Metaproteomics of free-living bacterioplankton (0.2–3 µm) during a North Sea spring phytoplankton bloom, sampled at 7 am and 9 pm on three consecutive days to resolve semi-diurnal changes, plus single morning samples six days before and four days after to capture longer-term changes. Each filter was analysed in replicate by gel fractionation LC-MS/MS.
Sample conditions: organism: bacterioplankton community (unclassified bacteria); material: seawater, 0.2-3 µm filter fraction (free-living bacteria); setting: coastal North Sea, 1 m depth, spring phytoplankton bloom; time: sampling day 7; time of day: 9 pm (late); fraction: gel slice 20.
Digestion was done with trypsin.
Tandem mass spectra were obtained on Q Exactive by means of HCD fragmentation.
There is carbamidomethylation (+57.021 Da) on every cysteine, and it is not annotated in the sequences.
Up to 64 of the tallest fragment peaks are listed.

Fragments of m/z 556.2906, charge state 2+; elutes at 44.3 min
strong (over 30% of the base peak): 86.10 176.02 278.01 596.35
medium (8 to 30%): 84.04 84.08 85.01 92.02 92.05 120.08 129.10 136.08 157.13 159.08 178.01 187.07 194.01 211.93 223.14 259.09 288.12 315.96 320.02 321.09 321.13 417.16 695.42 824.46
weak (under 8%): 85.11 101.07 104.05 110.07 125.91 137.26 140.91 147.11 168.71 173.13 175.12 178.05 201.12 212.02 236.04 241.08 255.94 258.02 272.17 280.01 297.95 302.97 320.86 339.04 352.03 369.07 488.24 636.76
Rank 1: TGEEVPINPR
Certainty: very high, 99%
Other contenders: nothing close
Calculated mass: 1110.5669 Da | Mass error: -0.3 ppm | Bond coverage: 6 of 9 | Measured neutral mass: 1110.567 Da
Matched peaks: 84.04 Imm-E-H2O, 86.10 Imm-L/I, 159.08 b2, 175.12 y1, 272.17 y2, 288.12 b3, 417.16 b4, 596.35 y5, 695.42 y6, 824.46 y7